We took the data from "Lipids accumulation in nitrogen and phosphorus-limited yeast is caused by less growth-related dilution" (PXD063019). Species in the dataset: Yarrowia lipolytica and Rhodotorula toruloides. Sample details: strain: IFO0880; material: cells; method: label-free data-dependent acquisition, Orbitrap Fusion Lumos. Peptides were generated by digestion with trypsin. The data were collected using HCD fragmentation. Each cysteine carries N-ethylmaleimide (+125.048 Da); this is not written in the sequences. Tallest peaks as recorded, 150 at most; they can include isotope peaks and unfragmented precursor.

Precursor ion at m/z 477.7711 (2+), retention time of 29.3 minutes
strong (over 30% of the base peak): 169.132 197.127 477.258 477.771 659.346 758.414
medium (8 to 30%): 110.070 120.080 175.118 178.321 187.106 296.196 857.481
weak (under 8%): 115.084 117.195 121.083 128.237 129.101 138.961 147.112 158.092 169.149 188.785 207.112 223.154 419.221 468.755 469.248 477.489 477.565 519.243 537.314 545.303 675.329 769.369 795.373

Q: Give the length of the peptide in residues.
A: Residue count: 8.

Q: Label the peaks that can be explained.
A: 158.09 -> y1-NH3; 169.13 -> a2; 175.12 -> y1; 197.13 -> b2; 296.20 -> b3; 477.77 -> prec^2; 545.30 -> y4; 659.35 -> y5; 758.41 -> y6; 857.48 -> y7

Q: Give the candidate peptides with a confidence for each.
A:
#1 PVVNQIER, near certain

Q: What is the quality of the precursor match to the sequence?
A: The mass error is -1.9 ppm, as the calculated m/z is 477.7720.

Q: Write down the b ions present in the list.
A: b2 and b3.